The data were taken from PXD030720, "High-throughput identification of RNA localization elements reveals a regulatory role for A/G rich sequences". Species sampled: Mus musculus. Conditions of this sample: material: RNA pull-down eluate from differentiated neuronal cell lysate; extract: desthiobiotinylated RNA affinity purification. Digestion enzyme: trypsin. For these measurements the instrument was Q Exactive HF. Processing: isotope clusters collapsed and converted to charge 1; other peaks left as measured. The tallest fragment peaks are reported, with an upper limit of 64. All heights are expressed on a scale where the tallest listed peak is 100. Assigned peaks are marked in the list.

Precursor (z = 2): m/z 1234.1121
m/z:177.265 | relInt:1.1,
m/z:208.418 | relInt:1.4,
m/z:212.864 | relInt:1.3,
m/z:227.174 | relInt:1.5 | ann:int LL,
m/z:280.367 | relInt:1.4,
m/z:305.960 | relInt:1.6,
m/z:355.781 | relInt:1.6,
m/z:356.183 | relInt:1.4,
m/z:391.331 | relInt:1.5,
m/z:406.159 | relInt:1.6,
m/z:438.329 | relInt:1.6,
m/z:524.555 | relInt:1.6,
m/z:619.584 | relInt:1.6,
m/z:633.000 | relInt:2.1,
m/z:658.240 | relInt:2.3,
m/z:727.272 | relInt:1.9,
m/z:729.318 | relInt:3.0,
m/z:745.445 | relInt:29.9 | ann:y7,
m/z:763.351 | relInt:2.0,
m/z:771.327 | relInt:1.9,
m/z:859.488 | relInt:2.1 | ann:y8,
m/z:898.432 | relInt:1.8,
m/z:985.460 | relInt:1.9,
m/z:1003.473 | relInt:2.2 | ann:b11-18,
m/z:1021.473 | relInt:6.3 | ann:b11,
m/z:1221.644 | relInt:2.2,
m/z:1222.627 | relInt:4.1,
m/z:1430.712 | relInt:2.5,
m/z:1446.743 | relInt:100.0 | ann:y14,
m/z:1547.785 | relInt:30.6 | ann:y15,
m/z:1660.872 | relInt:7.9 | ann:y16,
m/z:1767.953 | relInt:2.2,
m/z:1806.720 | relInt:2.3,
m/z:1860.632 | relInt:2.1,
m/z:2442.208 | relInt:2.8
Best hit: NSSSSGSSLLTPQSSSTNPSLLTSK
Confidence: 90%
Modifications: none; Calculated mass: 2466.2086 Da; Precursor error: +0.4 ppm; Matched intensity: 77%; Cleavages seen: 5 of 24; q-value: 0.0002; Observed mass: 2466.210 Da; Residues the ladder does not order: N1-L9, P12-T17, P19-K25